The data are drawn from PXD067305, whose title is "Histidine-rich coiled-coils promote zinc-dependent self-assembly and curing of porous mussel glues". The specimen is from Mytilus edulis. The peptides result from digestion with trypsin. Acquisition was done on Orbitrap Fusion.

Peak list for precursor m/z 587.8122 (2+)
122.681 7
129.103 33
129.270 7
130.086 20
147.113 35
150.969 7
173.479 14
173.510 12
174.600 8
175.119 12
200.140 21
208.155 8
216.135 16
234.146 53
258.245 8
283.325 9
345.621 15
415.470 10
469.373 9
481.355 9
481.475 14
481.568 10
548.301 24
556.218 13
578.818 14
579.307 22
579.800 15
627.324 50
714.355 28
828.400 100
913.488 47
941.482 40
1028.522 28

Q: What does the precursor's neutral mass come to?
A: Subtract 1.00728 from the m/z and multiply the result by 2: 1173.610 Da.

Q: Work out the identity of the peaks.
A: y1-H2O at 129.103; y1-NH3 at 130.086; y1 at 147.113; y2-H2O at 216.135; y2 at 234.146; y5 at 548.301; precursor-NH3 2+ at 579.307; b5 at 627.324; b6 at 714.355; b7 at 828.400; a8 at 913.488; b8 at 941.482; b9 at 1028.522

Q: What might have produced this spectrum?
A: RQLNDSNLSK
Assignment confidence: very strong, 99%
Also possible: -